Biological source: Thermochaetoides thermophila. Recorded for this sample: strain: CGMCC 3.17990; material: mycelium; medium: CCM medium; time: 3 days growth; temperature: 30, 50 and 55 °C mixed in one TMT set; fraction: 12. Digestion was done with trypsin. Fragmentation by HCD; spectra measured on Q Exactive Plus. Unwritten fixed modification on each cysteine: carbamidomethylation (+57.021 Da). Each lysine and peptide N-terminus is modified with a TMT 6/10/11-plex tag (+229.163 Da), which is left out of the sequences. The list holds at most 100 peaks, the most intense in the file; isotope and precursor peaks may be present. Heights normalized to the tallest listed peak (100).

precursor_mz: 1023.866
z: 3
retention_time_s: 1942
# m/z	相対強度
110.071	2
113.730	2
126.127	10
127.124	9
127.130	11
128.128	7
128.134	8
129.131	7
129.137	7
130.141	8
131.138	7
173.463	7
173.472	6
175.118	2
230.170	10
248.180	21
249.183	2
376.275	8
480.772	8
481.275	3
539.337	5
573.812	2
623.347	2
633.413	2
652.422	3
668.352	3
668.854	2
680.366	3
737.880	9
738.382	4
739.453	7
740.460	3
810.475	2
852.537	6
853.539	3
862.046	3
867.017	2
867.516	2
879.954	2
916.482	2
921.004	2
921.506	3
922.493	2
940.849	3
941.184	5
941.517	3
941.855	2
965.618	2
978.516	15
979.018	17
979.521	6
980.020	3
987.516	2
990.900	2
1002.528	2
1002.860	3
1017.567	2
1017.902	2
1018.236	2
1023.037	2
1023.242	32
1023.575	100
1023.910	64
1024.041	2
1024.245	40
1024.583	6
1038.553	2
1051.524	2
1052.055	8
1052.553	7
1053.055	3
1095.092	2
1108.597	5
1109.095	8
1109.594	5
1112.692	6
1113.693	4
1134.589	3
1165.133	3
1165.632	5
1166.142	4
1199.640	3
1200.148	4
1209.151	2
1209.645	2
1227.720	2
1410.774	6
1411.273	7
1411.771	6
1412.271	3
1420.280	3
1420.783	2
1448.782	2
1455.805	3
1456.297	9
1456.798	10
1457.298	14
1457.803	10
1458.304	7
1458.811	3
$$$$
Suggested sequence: EKEDWVNN(deam)GIGGLFAGATM(ox)GLTTGR
Match confidence: probable, 90%
Explained intensity: 19%
Bonds covered: 8 of 24
Protein: NADH-ubiquinone oxidoreductase-like protein (CTHT_0016630, G0S2B3)
Position in protein: 81-105
Measured neutral mass: 3068.576 Da
Order not shown by the fragments: E1-D4, G9-G12, L13-F14, A15-G24
Fragment assignments:
tag reporter: 126.127
tag reporter: 127.124
tag reporter: 127.130
tag reporter: 128.128
tag reporter: 128.134
tag reporter: 129.131
tag reporter: 129.137
tag reporter: 130.141
tag reporter: 131.138
y1: 175.118
tag ion: 230.170
b4^2: 480.772
b4^2 isotope: 481.275
b5^2: 573.812
b6^2: 623.347
b7^2: 680.366
b8^2: 737.880
b8^2 isotope: 738.382
b12^2: 879.954
y10-CH4SO: 916.482
y11-CH4SO: 987.516
p-CH4SO^3: 1002.528
p-CH4SO^3 isotope: 1002.860
y11: 1051.524
y12-CH4SO: 1134.589